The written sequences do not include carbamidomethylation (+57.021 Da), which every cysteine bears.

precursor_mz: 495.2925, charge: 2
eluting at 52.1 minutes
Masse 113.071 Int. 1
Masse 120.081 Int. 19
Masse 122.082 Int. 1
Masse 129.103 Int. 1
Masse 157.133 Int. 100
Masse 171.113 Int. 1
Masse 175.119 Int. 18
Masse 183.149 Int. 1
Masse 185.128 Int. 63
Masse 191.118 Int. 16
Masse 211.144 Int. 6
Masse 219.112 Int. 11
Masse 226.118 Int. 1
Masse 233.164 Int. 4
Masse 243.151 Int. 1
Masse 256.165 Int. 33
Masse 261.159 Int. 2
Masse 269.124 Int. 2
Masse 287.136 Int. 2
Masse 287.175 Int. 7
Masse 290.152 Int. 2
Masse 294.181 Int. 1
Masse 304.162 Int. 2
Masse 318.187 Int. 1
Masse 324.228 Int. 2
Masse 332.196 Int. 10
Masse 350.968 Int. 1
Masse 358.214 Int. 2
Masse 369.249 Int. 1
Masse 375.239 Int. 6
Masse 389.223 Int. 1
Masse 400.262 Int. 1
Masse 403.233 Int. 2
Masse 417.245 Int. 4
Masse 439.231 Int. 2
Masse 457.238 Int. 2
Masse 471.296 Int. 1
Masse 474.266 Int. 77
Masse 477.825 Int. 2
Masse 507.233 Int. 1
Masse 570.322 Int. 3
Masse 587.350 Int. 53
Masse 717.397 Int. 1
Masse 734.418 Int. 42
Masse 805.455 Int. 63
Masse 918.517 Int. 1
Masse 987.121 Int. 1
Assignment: ALAFLGLER - very strong
Modifications: none; Molecular formula: C46H76N12O12; Precursor mass error: -0.1 ppm; Share of listed intensity explained: 92%; Backbone bonds with an ion: 7 of 8; Source protein: 2-amino-3-carboxymuconate-6-semialdehyde decarboxylase (ACMSD, Q8TDX5); Residues: 324-332; Residues the ladder does not order: A1-L2
What each peak is: {"120.081": "immonium F", "157.133": "a2", "171.113": "int(LG)", "175.119": "y1", "185.128": "b2", "191.118": "int(AF-CO)", "219.112": "int(AF)", "233.164": "int(FL-CO)", "256.165": "b3", "261.159": "int(FL)", "287.136": "y2-NH3", "294.181": "y5++", "304.162": "y2", "332.196": "int(LAF)", "375.239": "a4", "403.233": "b4", "417.245": "y3", "457.238": "y4-NH3", "474.266": "y4", "570.322": "y5-NH3", "587.350": "y5", "717.397": "y6-NH3", "734.418": "y6", "805.455": "y7"}

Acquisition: Biological source: Homo sapiens. Fragmented using HCD.